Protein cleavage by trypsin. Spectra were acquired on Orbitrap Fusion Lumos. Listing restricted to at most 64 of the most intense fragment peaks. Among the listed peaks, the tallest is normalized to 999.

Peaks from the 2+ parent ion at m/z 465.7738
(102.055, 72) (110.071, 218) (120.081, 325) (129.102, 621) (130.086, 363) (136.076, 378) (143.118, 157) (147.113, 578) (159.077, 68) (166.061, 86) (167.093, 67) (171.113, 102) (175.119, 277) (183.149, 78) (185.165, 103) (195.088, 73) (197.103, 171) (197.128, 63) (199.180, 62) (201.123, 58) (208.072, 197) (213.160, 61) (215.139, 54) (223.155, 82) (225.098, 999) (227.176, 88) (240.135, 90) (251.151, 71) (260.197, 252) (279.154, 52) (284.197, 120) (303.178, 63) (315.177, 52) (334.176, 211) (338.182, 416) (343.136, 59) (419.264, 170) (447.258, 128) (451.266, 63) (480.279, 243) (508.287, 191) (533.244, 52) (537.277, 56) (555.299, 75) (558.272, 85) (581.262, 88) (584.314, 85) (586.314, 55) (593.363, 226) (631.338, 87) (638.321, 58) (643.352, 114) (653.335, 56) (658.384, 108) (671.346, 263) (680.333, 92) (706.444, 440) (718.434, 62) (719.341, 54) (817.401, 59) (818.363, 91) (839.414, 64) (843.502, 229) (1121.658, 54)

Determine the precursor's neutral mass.
Subtract 1.00728 from the m/z and multiply the result by 2: 929.533 Da.

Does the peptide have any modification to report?
No reportable modification.

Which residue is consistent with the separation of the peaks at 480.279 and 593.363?
A difference of 113.084 is observed; it matches leucine or isoleucine (L/I), residue mass 113.084.

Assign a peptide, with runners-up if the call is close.
SHLIGYIK (prob. 0.99)

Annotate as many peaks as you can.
[(147.113, "y1"), (260.197, "y2"), (480.279, "y4"), (593.363, "y5"), (706.444, "y6"), (843.502, "y7"), (225.098, "b2"), (338.182, "b3"), (451.266, "b4"), (508.287, "b5"), (671.346, "b6"), (129.102, "y1-H2O"), (130.086, "y1-NH3"), (653.335, "b6-H2O"), (197.103, "a2"), (643.352, "a6"), (143.118, "internal IG-CO"), (171.113, "internal IG"), (199.180, "internal LI-CO"), (223.155, "internal HL-CO"), (227.176, "internal LI"), (251.151, "internal HL"), (284.197, "internal LIG"), (334.176, "internal IGY"), (447.258, "internal LIGY"), (110.071, "H immonium"), (136.076, "Y immonium")]

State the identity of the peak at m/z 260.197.
The ion y2 gives the peak at m/z 260.197; it corresponds to the last 2 residues (IK), charge 1+.

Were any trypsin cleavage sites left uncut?
No.